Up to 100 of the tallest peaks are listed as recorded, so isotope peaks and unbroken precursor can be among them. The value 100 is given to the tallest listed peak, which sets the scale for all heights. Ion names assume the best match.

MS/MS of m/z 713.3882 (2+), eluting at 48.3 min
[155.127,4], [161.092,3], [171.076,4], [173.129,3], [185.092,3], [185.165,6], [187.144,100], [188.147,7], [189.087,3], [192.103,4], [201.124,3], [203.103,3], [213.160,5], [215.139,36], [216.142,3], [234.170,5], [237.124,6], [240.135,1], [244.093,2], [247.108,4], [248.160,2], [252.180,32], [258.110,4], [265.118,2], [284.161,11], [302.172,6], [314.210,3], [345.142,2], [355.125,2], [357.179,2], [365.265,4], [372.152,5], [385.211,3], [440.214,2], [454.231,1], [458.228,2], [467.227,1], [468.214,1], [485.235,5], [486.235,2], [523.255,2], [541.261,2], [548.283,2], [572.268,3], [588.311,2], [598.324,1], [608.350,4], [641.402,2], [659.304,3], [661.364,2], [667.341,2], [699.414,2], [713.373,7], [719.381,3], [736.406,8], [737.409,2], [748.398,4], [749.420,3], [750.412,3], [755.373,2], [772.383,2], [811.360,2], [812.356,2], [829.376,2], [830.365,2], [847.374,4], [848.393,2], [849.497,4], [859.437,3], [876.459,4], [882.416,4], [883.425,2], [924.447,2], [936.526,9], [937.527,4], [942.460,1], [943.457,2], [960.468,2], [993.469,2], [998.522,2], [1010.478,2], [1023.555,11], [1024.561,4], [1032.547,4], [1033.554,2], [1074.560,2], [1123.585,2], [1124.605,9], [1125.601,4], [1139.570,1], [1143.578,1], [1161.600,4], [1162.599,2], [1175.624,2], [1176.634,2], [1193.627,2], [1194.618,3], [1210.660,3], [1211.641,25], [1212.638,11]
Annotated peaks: 187.14 [a2], 215.14 [b2], 252.18 [y2], 1211.64 [y11], 1212.64 [y11 13C], 1023.56 [y9], 284.16 [b3-H2O], 936.53 [y8], 1124.61 [y10], 736.41 [y6], 188.15 [a2 13C], 302.17 [b3], 485.24 [internal IQNE], 372.15 [internal QNE], 234.17 [y2-H2O], 849.50 [y7], 1024.56 [y9 13C], 155.13 [y1], 171.08 [internal ST-H2O], 608.35 [y5], 365.27 [y3], 1125.60 [y10 13C], 937.53 [y8 13C], 1194.62 [y11-NH3], 173.13 [internal LS-CO], 161.09 [internal ST-CO], 189.09 [internal ST], 216.14 [b2 13C], 201.12 [internal LS], 385.21 [b4-H2O], 719.38 [y6-NH3], 1193.63 [y11-H2O], 244.09 [internal NE], 357.18 [internal NEI], 737.41 [y6 13C], 486.24 [internal IQNE 13C], 454.23 [internal NEIP]
Ranked matches: {"TLSTSSIQNEIPK(+8)": 0.99}
Molecular formula: C54[13C]6H104N14[15N]2O23
Mass error: +1.1 ppm
Bond coverage: 10 of 12
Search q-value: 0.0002
Protein's organism: Homo sapiens

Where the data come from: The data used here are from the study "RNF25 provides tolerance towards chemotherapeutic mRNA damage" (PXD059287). This one is from Homo sapiens. Protein digestion was performed with trypsin. Which instrument and fragmentation? Q Exactive Plus and HCD.